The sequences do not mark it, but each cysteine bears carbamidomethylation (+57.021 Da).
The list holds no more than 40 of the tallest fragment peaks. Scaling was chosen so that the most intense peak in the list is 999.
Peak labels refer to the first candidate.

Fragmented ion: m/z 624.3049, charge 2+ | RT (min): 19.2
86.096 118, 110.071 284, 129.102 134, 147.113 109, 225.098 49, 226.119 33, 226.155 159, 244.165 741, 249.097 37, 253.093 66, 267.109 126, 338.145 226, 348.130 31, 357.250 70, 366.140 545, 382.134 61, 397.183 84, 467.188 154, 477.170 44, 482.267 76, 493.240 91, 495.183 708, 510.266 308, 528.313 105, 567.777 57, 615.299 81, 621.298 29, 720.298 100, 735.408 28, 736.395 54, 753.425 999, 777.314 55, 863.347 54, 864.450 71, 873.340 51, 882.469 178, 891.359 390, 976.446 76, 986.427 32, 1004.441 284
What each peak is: 147.11 (y1+ +K) | 244.17 (y2+ +P) | 357.25 (y3+ +L) | 528.31 (y5+ +GN) | 753.43 (y7+ +PQ) | 882.47 (y8+ +E) | 510.27 (y9++ +H) | 567.78 (y10++ +D) | 366.14 (b3+ +[+42.0106]-ADH) | 495.18 (b4+ +E) | 720.30 (b6+ +PQ) | 777.31 (b7+ +G) | 891.36 (b8+ +N) | 1004.44 (b9+ +L) | 129.10 (y1-H2O+) | 226.16 (y2-H2O+) | 736.40 (y7-NH3+) | 864.45 (y8-H2O+) | 348.13 (b3-H2O+) | 477.17 (b4-H2O+) | 873.34 (b8-H2O+) | 986.43 (b9-H2O+) | 338.15 (a3+) | 467.19 (a4+) | 976.45 (a9+) | 615.30 (precursor-H2O++) | 225.10 (int. DH-CO) | 226.12 (int. PQ) | 249.10 (int. HE-H2O) | 253.09 (int. DH) | 267.11 (int. HE) | 382.13 (int. DHE) | 397.18 (int. PQGN) | 86.10 (imm L/I) | 110.07 (imm H)
Peptide matches:
1. [+42.0106]-ADHEPQGNLPK, very strong
Mods: acetylation on the N-terminus; Explained intensity: 96%; Backbone bonds with an ion: 9 of 10; From protein: Calcium-transporting ATPase (SMACR_08979, A0A8S8ZCD4); Protein positions: 2-12; Species: Sordaria macrospora

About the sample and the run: The biological material was derived from Sordaria macrospora. Experimental condition: strain: R19027 (wild type); genotype: wild type; genome: PRJNA391581; material: mycelium; time: 7 days; medium: BMM liquid medium; method: trypsin digestion, pH 8. The protease here was trypsin.